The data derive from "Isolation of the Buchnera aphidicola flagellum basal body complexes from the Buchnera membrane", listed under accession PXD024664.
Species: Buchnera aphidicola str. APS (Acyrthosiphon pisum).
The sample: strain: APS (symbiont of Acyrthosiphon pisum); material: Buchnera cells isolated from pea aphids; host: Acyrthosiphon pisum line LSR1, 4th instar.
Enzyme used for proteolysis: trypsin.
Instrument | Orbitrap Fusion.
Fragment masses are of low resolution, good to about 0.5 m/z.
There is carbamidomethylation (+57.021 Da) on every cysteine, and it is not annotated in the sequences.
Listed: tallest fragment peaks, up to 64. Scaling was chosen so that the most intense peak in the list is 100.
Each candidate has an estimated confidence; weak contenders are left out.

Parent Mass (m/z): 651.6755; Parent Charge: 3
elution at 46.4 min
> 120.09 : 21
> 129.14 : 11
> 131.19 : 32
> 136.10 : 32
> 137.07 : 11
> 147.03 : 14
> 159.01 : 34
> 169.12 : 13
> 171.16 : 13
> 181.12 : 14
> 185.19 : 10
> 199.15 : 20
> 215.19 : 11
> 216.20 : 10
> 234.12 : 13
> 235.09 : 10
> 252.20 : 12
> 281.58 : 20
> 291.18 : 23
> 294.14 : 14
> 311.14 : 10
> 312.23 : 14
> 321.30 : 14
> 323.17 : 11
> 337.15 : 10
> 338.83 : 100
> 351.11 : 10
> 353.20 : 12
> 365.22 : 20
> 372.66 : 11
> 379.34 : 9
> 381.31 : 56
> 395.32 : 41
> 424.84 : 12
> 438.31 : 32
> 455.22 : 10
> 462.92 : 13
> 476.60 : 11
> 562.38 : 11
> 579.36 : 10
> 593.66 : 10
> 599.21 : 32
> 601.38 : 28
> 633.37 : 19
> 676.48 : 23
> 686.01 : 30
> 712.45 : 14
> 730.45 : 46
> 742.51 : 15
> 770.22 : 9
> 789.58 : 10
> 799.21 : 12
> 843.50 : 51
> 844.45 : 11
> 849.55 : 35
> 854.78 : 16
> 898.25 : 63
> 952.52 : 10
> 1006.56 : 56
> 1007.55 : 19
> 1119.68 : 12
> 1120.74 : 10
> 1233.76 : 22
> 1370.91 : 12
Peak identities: y2 +SK 234.12, y3 +G 291.18, y4 +F 438.31, y5 +Y 601.38, y6 +E 730.45, y7 +I 843.50, y8 +Y 1006.56, y9 +I 1119.68, y10 +N 1233.76, y11++ +H 686.01, y12++ +L 742.51, y13++ +L 799.21, y14++ +T 849.55, y15++ +P 898.25, y15+++ 599.21, b2 +AS 159.01, y1-H2O 129.14, y6-H2O 712.45, a2 131.19, F immonium 120.09, Y immonium 136.10, y7 13C 844.45, y8 13C 1007.55, y9 13C 1120.74
Suggested sequence: ASPTLLHNIYIEYFGSK
Match probability: 0.99
PTMs: none | Formula: C92H137N21O26 | Monoisotopic mass: 1952.0044 Da | Explained intensity: 50% | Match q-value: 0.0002 | Order not fixed by the main ion series: A1-S2, S16-K17